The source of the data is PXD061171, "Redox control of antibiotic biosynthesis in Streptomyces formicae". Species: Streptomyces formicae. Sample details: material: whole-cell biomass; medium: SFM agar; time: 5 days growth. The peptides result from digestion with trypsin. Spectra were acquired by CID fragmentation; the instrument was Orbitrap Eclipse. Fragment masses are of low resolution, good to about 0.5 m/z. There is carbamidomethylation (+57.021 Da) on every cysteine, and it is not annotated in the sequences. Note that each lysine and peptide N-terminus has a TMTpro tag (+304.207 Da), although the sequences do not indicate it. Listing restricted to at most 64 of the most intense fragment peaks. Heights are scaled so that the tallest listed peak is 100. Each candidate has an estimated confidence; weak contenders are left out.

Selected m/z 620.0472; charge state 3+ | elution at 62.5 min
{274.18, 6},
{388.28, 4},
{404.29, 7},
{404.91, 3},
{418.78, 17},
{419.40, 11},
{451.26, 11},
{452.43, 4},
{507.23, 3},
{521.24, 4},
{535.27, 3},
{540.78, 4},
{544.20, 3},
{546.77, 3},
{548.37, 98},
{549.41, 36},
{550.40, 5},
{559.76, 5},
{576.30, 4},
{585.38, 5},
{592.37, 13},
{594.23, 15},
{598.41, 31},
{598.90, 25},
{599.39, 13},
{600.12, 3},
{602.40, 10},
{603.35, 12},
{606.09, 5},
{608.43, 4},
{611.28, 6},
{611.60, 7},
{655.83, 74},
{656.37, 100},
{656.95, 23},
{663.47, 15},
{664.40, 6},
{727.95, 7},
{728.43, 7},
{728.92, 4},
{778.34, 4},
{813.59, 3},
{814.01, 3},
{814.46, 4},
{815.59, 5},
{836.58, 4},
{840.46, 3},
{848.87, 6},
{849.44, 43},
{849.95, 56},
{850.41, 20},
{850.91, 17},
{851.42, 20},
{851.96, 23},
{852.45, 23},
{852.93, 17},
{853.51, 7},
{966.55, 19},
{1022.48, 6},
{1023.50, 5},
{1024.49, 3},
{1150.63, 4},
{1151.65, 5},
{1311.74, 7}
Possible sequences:
* VKPFDDPK (confidence 0.99)
Modified residues: only the fixed ones
Molecular formula: C68[13C]21H143N13[15N]6O22
Monoisotopic mass: 1857.1182 Da
Precursor mass error: +0.9 ppm
Matched intensity: 38%
Backbone bonds with an ion: 6 of 7
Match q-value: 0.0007
Source protein: Solute-binding protein family 5 domain-containing protein (KY5_5282, A0A291QES0)
Protein positions: 329-336
Organism: Streptomyces formicae
Order not shown by the fragments: P3-F4
What each peak is: 404.29 b1 | 418.78 b2^2+ | 451.26 y1 | 452.43 y1 13C | 540.78 b4^2+ | 548.37 y2 | 549.41 y2 13C | 598.41 b5^2+ | 656.37 b6^2+ | 663.47 y3 | 664.40 y3 13C | 727.95 y7^2+ | 778.34 y4 | 836.58 b2 | 1022.48 y6